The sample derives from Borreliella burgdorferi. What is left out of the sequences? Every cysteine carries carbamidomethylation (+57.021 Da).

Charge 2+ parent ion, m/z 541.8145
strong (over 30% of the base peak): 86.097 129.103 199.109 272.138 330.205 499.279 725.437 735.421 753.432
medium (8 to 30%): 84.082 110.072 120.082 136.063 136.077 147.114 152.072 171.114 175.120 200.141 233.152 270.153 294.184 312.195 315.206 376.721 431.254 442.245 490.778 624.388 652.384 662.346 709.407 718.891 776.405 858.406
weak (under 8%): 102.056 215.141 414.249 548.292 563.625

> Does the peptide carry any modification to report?
Yes, this peptide has deamidation on N2.

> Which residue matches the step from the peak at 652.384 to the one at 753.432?
That is a gap of 101.048, so it matches threonine (T) (residue mass 101.048).

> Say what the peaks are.
ion	m/z
y2 +TL	233.152
y3 +P	330.205
y4 +T	431.254
b2 +RN(deam)	272.138
b4 +AV	442.245
b5++ +P	270.153
b6 +I	652.384
b7 +T	753.432
y2-H2O	215.141
y3-H2O	312.195
b7-H2O	735.421
a4	414.249
a6	624.388
a7	725.437
internal-AV	171.114
internal-TP	199.109
immonium L/I	86.097

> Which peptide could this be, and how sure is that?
{"RN(deam)AVPITPTL": 0.99}

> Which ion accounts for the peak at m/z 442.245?
The peak at m/z 442.245 comes from b4, that is, the first 4 residues (RNAV), charge 1+.